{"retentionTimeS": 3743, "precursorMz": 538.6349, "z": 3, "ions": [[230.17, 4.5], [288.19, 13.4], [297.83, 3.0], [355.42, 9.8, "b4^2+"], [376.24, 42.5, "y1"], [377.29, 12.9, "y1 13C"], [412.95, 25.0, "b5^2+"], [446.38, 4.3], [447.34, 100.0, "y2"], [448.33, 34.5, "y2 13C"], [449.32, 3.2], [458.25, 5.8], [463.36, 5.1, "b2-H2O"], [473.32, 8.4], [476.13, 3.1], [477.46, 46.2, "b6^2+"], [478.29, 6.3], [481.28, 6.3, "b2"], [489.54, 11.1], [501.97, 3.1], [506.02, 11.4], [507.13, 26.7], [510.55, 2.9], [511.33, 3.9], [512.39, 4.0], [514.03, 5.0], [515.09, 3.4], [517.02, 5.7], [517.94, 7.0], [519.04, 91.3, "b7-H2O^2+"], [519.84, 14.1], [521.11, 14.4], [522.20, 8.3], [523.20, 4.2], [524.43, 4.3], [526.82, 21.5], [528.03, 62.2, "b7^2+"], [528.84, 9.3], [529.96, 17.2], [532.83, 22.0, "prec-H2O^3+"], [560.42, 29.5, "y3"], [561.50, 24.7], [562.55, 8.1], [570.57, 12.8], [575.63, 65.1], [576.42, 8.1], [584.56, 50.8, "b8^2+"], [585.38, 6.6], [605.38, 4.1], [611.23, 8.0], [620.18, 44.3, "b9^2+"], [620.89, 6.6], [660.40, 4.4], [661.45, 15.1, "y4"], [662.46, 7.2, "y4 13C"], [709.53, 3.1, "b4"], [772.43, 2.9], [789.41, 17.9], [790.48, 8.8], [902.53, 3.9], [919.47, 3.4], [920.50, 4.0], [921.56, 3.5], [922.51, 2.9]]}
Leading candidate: (tmt)-NHLDDETLAK(tmt)
Confidence in the match: 99%
Alternative assignments: none
Formula: C64[13C]8H118N16[15N]2O23
Monoisotopic mass: 1612.8826 Da
Explained intensity: 59%
Backbone bonds with an ion: 7 of 9
Source protein: Nuclear receptor ROR-beta (Rorb, Q8R1B8)
Protein positions: 410-419
Observed mass: 1612.883 Da

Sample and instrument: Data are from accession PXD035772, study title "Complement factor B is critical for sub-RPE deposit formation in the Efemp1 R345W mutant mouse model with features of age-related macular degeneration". Sample origin: Mus musculus. The study tests whether alternative complement pathway factor B (Cfb) is needed for sub-RPE deposit formation in Efemp1 R345W knock-in mice, a model with features of age-related macular degeneration. Eye proteomes from aged mice of different genotypes were compared by TMT11 multiplexed quantitative proteomics. All runs are fractions of one pooled labelled sample. Protease: trypsin. Spectra were recorded on Orbitrap Fusion Lumos using CID fragmentation. Fragment tolerance: 0.5 m/z.